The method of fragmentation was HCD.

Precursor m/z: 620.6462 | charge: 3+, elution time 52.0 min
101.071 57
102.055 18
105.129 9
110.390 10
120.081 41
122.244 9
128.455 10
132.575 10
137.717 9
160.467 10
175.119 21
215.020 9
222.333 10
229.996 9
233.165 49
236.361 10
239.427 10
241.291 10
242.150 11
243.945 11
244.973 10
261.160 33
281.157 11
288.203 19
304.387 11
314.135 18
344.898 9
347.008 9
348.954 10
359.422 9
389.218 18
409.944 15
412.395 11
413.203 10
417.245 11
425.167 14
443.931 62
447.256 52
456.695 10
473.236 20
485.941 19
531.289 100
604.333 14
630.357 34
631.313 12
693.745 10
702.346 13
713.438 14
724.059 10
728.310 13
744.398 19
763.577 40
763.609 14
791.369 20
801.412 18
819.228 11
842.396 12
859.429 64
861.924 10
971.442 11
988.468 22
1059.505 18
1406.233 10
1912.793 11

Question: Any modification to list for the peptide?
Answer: Negative.

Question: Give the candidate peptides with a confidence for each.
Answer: FLQPTDVAEDNVNELR (99%)

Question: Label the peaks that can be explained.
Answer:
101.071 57 immonium Q
102.055 18 immonium E
105.129 9 unassigned
110.390 10 unassigned
120.081 41 immonium F
122.244 9 unassigned
128.455 10 unassigned
132.575 10 unassigned
137.717 9 unassigned
160.467 10 unassigned
175.119 21 y1+
215.020 9 unassigned
222.333 10 unassigned
229.996 9 unassigned
233.165 49 a2+
236.361 10 unassigned
239.427 10 unassigned
241.291 10 unassigned
242.150 11 LQ internal
243.945 11 unassigned
244.973 10 unassigned
261.160 33 b2+
281.157 11 unassigned
288.203 19 y2+
304.387 11 unassigned
314.135 18 PTD internal
344.898 9 unassigned
347.008 9 unassigned
348.954 10 unassigned
359.422 9 unassigned
389.218 18 b3+
409.944 15 unassigned
412.395 11 unassigned
413.203 10 PTDV internal
417.245 11 y3+
425.167 14 unassigned
443.931 62 unassigned
447.256 52 unassigned
456.695 10 unassigned
473.236 20 unassigned
485.941 19 unassigned
531.289 100 y4+
604.333 14 unassigned
630.357 34 y5+
631.313 12 unassigned
693.745 10 unassigned
702.346 13 b6+
713.438 14 unassigned
724.059 10 unassigned
728.310 13 unassigned
744.398 19 y6+
763.577 40 unassigned
763.609 14 unassigned
791.369 20 unassigned
801.412 18 b7+
819.228 11 unassigned
842.396 12 y7-NH3+
859.429 64 y7+
861.924 10 unassigned
971.442 11 y8-NH3+
988.468 22 y8+
1059.505 18 y9+
1406.233 10 unassigned
1912.793 11 unassigned

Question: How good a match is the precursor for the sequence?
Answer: Theoretical m/z 620.6426; mass error +5.7 ppm.